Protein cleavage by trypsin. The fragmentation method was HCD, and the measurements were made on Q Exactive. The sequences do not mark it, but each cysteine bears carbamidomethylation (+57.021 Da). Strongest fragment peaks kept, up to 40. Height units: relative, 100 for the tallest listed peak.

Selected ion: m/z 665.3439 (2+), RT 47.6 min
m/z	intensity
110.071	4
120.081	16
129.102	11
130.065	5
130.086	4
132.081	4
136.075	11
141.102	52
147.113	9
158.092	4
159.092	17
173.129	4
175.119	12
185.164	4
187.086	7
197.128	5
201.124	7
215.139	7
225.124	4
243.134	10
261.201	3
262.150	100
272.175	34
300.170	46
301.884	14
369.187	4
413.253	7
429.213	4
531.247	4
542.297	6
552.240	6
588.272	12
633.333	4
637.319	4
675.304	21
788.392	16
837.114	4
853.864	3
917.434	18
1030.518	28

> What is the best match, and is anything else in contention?
IWLELSGGPN[Deamidated]SR (prob. 99%)

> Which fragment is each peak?
m/z 158.092: y1-NH3
m/z 159.092: imm W
m/z 173.129: internal-LS-CO
m/z 175.119: y1
m/z 201.124: internal-LS
m/z 215.139: internal-LE-CO
m/z 225.124: internal-LE-H2O
m/z 243.134: internal-LE
m/z 262.150: y2
m/z 272.175: a2
m/z 300.170: b2
m/z 413.253: b3
m/z 429.213: internal-WLE
m/z 531.247: y5
m/z 542.297: b4
m/z 588.272: y6
m/z 675.304: y7
m/z 788.392: y8
m/z 917.434: y9
m/z 1030.518: y10

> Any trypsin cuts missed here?
Missed sites: 0.

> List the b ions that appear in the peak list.
b2, b3 and b4.

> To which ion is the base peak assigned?
The m/z 262.150 peak is y2, meaning the last 2 residues (SR), charge 1+.